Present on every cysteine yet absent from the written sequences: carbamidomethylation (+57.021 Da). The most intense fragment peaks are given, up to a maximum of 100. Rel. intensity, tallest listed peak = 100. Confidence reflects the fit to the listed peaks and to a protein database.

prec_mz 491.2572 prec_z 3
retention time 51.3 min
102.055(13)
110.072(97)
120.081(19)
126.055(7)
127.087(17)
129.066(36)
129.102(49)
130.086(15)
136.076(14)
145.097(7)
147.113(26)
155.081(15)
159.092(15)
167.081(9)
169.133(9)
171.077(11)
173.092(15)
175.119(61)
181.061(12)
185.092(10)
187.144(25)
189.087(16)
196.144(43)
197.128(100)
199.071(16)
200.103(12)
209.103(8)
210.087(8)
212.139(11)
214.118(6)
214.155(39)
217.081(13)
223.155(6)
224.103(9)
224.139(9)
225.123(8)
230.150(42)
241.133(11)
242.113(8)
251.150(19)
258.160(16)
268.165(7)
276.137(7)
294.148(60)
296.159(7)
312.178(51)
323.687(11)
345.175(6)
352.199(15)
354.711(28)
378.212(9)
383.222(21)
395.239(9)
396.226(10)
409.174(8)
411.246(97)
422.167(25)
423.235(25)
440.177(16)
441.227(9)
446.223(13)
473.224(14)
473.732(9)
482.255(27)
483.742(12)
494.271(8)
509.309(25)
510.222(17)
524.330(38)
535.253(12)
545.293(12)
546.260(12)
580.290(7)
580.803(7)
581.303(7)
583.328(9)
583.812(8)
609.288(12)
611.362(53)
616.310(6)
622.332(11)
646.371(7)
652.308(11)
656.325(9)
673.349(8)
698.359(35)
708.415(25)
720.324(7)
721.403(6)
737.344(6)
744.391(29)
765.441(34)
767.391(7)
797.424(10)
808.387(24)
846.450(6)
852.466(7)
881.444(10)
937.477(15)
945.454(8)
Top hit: QIATLHAQVTDM(+15.99)K, probability 0.99
Modified residues: oxidation on M12; Theoretical neutral mass: 1470.7501 Da; Error: -0.2 ppm; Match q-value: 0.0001; Organism: Mus musculus; Order taken from the database: Q1-A3, T4-L5
Peak identities: H immonium 110.072 | y1-18 129.102 | y1-17 130.086 | y1 147.113 | a2 214.155 | b2-18 224.139 | b2-17 225.123 | y2-64 230.150 | y2-18 276.137 | y2 294.148 | b3-17 296.159 | b6-18^2 323.687 | y3-64 345.175 | TLH internal 352.199 | b4-18 396.226 | y3 409.174 | b8-18^2 423.235 | y8-64^2 441.227 | y4-64 446.223 | y8^2 473.224 | b5-18 509.309 | y4 510.222 | y5-64 545.293 | y10^2 580.290 | b11-18^2 580.803 | b11-17^2 581.303 | y5 609.288 | b6-18 646.371 | y6-64 673.349 | y6-17 720.324 | y6 737.344 | y7-64 744.391 | y7 808.387 | b8-17 846.450 | y8-64 881.444 | y8 945.454

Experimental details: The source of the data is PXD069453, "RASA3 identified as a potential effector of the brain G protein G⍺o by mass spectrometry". This one is from Mus musculus. Sample conditions: material: whole brain lysate immunoprecipitate; treatment: control IgG IP; extract: gel plug in-gel tryptic digest. The protein sample was treated with trypsin for digestion. Acquired on Q Exactive Plus with HCD.